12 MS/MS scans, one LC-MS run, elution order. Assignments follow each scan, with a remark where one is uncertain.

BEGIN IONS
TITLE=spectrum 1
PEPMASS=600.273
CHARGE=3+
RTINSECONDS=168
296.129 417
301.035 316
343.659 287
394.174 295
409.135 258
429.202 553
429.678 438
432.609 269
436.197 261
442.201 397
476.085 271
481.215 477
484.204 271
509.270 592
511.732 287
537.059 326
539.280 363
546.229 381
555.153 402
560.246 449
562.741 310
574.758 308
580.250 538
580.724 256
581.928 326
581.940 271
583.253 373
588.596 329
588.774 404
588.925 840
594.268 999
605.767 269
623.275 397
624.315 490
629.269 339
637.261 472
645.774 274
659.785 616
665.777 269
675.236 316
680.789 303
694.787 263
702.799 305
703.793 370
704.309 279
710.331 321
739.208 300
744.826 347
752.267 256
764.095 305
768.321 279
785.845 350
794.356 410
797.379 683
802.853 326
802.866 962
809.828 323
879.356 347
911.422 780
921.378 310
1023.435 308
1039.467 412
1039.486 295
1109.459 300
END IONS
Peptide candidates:
1. GHTANAAHQNSSNNFTK (0.99)
Marked peaks: 436.197 -> b9-NH3++ | 481.215 -> b5 | 509.270 -> y4 | 511.732 -> y9-NH3++ | 580.250 -> b12-NH3++ | 588.774 -> y10++ | 594.268 -> precursor-H2O+++ | 637.261 -> b13-NH3++ | 645.774 -> b13++ | 702.799 -> b14++ | 794.356 -> y15-NH3++ | 797.379 -> y7 | 802.866 -> y15++ | 911.422 -> y8 | 1039.486 -> y9

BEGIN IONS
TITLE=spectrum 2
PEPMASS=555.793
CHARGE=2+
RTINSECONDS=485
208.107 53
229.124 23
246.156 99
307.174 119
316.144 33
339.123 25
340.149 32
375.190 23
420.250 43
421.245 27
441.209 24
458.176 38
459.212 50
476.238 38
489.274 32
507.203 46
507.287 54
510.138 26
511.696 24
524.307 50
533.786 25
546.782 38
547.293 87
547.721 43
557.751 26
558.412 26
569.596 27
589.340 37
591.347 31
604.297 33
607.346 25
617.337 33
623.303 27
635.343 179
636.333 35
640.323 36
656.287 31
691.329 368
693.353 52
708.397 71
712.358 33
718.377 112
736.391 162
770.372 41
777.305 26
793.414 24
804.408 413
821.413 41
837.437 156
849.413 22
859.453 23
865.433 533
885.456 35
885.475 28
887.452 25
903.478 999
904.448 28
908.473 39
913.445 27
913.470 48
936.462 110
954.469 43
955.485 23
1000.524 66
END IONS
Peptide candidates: no peptide assigned

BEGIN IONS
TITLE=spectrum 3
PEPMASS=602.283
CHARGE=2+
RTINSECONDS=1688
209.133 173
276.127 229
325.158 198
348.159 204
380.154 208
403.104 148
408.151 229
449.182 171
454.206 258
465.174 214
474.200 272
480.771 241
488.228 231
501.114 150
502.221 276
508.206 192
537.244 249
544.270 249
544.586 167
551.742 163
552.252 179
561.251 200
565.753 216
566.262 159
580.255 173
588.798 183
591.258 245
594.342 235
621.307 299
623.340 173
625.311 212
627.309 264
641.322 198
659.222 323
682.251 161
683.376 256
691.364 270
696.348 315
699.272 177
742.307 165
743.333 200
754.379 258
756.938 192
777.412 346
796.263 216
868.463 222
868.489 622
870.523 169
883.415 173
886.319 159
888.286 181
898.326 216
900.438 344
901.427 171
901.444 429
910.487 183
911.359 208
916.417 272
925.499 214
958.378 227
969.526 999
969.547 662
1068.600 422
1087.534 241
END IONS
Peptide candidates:
1. AS(-18.01)YFGAYDTVK (0.40)
Marked peaks: 276.127 -> a3 | 508.206 -> b5 | 625.311 -> y5 | 696.348 -> y6 | 742.307 -> b7 | 883.415 -> y8-NH3 | 900.438 -> y8 | 958.378 -> b9

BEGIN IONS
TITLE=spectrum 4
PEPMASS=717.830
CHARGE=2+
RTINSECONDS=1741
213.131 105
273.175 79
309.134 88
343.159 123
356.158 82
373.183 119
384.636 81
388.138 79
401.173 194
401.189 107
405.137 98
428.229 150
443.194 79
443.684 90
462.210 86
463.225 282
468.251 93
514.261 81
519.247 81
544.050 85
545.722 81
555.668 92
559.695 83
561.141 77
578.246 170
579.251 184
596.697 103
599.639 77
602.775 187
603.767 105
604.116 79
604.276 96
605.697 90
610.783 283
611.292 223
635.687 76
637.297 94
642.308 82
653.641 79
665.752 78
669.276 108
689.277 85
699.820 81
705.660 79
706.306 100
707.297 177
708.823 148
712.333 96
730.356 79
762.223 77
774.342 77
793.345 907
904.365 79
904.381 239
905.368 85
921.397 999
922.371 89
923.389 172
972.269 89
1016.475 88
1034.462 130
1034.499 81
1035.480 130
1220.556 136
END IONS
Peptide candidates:
1. VDWLQSQN(+0.98)GVC(+57.02)K (0.99)
Marked peaks: 373.183 -> a3 | 388.138 -> SQN(+0.98)G internal | 401.189 -> b3 | 463.225 -> y4 | 514.261 -> b4 | 578.246 -> y5 | 610.783 -> y10++ | 642.308 -> b5 | 689.277 -> y6-NH3 | 706.306 -> y6 | 708.823 -> precursor-H2O++ | 712.333 -> b6-NH3 | 793.345 -> y7 | 904.381 -> y8-NH3 | 921.397 -> y8 | 1016.475 -> y9-H2O | 1034.499 -> y9 | 1220.556 -> y10

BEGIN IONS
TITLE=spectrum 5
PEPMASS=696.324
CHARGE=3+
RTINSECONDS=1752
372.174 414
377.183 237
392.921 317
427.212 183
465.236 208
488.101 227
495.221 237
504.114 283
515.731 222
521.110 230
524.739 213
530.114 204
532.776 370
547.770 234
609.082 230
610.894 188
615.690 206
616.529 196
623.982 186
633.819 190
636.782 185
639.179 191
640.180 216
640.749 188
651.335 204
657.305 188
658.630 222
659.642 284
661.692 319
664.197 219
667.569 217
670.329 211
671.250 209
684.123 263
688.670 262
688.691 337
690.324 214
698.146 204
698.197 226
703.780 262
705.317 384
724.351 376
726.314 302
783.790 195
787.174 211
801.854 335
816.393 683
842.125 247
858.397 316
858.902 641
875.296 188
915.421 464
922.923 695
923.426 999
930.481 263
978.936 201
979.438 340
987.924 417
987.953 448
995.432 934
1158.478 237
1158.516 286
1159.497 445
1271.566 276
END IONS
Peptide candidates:
1. LEELGHHIYS(-18.01)SDSSFEVR (0.15)
2. LEELGHHIYSS(-18.01)DSSFEVR (0.10)
3. LEELGHHIYSSD(-18.01)SSFEVR (0.10)
Marked peaks (top candidate): 372.174 -> b3 | 465.236 -> b8++ | 658.630 -> y17+++ | 690.324 -> precursor-H2O+++ | 724.351 -> y6 | 801.854 -> y14++ | 816.393 -> b7 | 858.397 -> y15++ | 858.902 -> y15++ 13C | 922.923 -> y16++ | 923.426 -> y16++ 13C | 978.936 -> y17-NH3++ | 979.438 -> y17-NH3++ 13C | 995.432 -> y9 | 1158.516 -> y10 | 1271.566 -> y11

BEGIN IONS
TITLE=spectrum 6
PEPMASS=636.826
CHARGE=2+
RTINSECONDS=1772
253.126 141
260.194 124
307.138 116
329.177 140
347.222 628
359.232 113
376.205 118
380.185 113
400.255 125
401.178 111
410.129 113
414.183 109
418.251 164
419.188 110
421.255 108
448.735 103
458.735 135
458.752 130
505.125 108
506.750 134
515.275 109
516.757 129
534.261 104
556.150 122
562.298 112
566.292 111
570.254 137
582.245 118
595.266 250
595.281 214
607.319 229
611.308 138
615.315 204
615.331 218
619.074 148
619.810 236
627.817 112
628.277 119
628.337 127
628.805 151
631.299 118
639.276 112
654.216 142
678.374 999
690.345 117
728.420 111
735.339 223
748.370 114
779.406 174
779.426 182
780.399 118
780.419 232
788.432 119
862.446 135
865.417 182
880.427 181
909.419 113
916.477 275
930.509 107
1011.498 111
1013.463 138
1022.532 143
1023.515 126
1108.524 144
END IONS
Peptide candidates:
1. (+43.01)-AEIHTPYASLK (0.35)
Marked peaks: 260.194 -> y2 | 329.177 -> a3 | 347.222 -> y3 | 400.255 -> y4-H2O | 419.188 -> b7-H2O++ | 458.752 -> y8++ | 595.281 -> b5 | 627.817 -> precursor-H2O++ | 678.374 -> y6 | 779.426 -> y7 | 916.477 -> y8 | 1013.463 -> b9 | 1108.524 -> b10-H2O

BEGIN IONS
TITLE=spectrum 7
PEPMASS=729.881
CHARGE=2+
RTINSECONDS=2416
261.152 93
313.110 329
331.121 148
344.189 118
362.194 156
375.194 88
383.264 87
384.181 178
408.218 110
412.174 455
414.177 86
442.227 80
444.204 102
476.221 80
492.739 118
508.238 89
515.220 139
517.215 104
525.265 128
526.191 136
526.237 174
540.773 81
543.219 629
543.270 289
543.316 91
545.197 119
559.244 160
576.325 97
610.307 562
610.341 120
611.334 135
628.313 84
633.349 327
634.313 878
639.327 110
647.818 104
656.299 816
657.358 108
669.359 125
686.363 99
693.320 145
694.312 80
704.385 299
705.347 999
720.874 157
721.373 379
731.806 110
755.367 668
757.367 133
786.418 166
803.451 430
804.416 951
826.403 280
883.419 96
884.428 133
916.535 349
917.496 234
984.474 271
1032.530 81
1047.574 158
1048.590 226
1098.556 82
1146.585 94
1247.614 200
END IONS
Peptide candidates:
1. QS(-18.01)DVMIVAGTLTNK (0.40)
2. QSD(-18.01)VMIVAGTLTNK (0.35)
Marked peaks (top candidate): 261.152 -> y2 | 313.110 -> b3 | 344.189 -> y3-H2O | 384.181 -> a4 | 412.174 -> b4 | 515.220 -> a5 | 526.191 -> b5-NH3 | 543.219 -> b5 | 576.325 -> y5 | 633.349 -> y6 | 656.299 -> b6 | 704.385 -> y7 | 720.874 -> precursor-H2O++ | 755.367 -> b7 | 803.451 -> y8 | 826.403 -> b8 | 883.419 -> b9 | 916.535 -> y9 | 984.474 -> b10 | 1047.574 -> y10

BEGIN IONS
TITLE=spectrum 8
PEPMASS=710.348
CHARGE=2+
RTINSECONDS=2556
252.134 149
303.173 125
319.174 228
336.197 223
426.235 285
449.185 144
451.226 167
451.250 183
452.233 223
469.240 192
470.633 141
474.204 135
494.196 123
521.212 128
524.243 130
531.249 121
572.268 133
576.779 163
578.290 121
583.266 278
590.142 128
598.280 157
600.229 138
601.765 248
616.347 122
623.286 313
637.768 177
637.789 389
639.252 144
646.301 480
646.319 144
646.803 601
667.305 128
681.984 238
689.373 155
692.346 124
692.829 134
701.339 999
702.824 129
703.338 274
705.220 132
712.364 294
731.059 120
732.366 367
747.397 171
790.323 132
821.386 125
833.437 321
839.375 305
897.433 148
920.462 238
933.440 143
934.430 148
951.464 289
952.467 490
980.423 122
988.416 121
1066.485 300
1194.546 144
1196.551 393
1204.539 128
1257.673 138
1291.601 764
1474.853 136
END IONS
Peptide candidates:
1. KPQDLEMQFQR (0.99)
Marked peaks: 303.173 -> y2 | 336.197 -> b3-H2O | 451.226 -> b4-H2O | 469.240 -> b4 | 578.290 -> y4 | 583.266 -> PQDLE internal | 623.286 -> b10++ | 637.789 -> y10-NH3++ | 646.301 -> y10++ | 646.803 -> y10++ 13C | 701.339 -> precursor-H2O++ | 933.440 -> y7-H2O | 934.430 -> y7-NH3 | 951.464 -> y7 | 1066.485 -> y8 | 1194.546 -> y9 | 1291.601 -> y10

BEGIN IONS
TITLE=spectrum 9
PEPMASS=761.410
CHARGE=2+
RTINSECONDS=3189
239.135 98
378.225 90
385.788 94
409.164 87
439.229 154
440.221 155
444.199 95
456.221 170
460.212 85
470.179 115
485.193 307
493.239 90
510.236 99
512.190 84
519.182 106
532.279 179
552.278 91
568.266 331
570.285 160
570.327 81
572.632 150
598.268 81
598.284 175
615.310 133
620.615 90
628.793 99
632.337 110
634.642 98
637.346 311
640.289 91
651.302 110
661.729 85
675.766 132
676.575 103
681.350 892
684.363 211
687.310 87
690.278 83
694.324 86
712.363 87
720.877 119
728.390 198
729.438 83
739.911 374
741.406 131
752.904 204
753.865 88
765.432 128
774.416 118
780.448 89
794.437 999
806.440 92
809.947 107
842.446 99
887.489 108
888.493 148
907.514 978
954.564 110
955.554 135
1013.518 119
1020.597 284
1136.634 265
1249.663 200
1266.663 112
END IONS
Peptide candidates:
1. K(+43.01)TNDLLLLETYR (0.85)
Marked peaks: 439.229 -> y3 | 485.193 -> b4-NH3 | 568.266 -> y4 | 598.284 -> b5-NH3 | 615.310 -> b5 | 681.350 -> y5 | 728.390 -> b6 | 752.904 -> precursor-NH3++ | 794.437 -> y6 | 907.514 -> y7 | 954.564 -> b8 | 1020.597 -> y8 | 1249.663 -> y10

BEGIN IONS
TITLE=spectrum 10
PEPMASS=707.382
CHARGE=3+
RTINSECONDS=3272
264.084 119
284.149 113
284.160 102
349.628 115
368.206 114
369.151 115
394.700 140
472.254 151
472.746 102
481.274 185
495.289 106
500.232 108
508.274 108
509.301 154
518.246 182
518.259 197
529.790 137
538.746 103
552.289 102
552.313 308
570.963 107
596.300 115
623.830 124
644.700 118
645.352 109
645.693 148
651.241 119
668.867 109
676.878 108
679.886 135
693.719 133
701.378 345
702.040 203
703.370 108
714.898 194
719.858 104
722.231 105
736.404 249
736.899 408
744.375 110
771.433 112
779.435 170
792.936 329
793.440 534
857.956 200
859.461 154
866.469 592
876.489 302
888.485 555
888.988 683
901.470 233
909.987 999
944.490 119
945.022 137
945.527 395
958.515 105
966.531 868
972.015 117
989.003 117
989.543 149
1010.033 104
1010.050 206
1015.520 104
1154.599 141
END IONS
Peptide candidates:
1. TSLSFLNRPDLPNLAYK(+43.01)K (0.50)
2. TSLSFLNRPDLPNLAYKK(+43.01) (0.35)
Marked peaks (top candidate): 284.160 -> b3-H2O | 481.274 -> y3 | 495.289 -> y8++ | 518.259 -> b5-H2O | 552.313 -> y4 | 701.378 -> precursor-H2O+++ | 719.858 -> b13-NH3++ | 736.404 -> y12++ | 736.899 -> y12++ 13C | 779.435 -> y6 | 792.936 -> y13++ | 793.440 -> y13++ 13C | 857.956 -> y14-NH3++ | 859.461 -> y7-NH3 | 866.469 -> y14++ | 876.489 -> y7 | 901.470 -> y15-NH3++ | 909.987 -> y15++ | 966.531 -> y16++ | 1010.050 -> y17++

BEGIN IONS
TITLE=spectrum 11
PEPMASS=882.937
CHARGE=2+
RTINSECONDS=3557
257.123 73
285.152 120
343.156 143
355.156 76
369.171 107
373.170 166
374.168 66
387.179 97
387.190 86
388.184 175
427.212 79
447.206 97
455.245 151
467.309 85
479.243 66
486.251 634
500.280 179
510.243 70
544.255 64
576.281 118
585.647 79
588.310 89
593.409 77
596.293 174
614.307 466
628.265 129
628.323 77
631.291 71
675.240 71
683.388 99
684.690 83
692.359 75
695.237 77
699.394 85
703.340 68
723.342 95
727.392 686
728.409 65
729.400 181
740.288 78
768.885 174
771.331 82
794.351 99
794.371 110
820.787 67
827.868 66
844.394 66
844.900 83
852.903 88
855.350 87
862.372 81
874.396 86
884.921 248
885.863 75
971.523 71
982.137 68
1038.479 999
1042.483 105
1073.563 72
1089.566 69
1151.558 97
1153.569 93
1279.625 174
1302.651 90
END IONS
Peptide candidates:
1. DITGVQLPFYN(+0.98)SQGPK (0.55)
2. DITGVQLPFYNSQ(+0.98)GPK (0.20)
Marked peaks (top candidate): 285.152 -> GVQ internal | 369.171 -> b4-H2O | 387.190 -> b4 | 486.251 -> b5 | 576.281 -> y10++ | 596.293 -> b6-H2O | 614.307 -> b6 | 631.291 -> y6 | 699.394 -> a7 | 727.392 -> b7 | 768.885 -> y14++ | 794.371 -> y7 | 971.523 -> b9 | 1038.479 -> y9 | 1151.558 -> y10 | 1279.625 -> y11

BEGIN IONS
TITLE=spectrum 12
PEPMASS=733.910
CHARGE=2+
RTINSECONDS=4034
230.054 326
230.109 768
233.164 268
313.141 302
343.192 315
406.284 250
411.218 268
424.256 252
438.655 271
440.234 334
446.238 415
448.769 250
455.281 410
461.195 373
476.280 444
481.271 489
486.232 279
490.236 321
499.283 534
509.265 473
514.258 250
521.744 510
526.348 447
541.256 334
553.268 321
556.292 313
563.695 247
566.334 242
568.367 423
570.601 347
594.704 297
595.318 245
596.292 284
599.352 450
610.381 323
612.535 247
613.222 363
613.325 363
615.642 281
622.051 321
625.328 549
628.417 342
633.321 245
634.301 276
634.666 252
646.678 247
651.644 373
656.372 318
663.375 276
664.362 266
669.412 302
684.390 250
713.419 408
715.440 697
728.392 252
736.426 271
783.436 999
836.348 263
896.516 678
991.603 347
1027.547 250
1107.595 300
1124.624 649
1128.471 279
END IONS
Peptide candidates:
1. LVGQGASAVLLDLPN (0.75)
Marked peaks: 230.109 -> y2 | 343.192 -> y3 | 455.281 -> LLDL internal | 509.265 -> b6-NH3 | 595.318 -> b7-H2O | 596.292 -> b7-NH3 | 613.325 -> b7 | 684.390 -> y6 | 783.436 -> b9 | 896.516 -> b10 | 991.603 -> b11-H2O | 1107.595 -> b12-NH3 | 1124.624 -> b12

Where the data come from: Recorded for this sample: organism: Macaca fascicularis; material: sperm. Enzyme: trypsin. Data were collected on timsTOF Pro.